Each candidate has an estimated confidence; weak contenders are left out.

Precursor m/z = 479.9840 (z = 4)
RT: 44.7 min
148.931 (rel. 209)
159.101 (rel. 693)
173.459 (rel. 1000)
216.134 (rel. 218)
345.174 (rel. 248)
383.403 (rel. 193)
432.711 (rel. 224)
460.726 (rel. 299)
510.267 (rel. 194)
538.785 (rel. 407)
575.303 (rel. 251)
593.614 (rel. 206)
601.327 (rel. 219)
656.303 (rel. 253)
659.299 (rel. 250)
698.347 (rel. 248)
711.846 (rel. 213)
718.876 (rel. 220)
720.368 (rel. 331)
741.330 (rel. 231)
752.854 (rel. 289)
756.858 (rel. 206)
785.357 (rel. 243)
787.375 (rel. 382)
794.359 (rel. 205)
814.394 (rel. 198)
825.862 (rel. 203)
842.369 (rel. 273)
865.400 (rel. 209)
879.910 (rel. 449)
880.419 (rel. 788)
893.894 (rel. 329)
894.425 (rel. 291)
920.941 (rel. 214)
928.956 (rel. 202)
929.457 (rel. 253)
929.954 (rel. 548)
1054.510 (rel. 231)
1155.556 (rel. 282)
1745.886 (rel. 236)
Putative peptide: TPESSHEGLVTDPHSPAR [almost certain]
Modified residues: none | Molecular formula: C80H125N25O30 | Theoretical neutral mass: 1915.9024 Da | Precursor error: +2.3 ppm | Bonds covered: 9 of 17 | Measured neutral mass: 1915.907 Da
Ion assignments: z1 159.101 | c2 216.134 | c3 345.174 | z8^2 432.711 | z10^2 538.785 | c6 656.303 | c14^2 752.854 | c7 785.357 | z15^2 787.375 | c8 842.369 | c17^2 880.419 | c10 1054.510 | c11 1155.556

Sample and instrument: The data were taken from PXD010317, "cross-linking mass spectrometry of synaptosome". Derived from Mus musculus. Sample details: run type: fraction series; strain: C57BL/6; material: cerebellum; extract: synaptosome fraction; treatment: DSSO cross-linking; fraction: SCX fraction 18. The protein sample was treated with trypsin for digestion. Setup: LTQ Orbitrap Elite, ETD.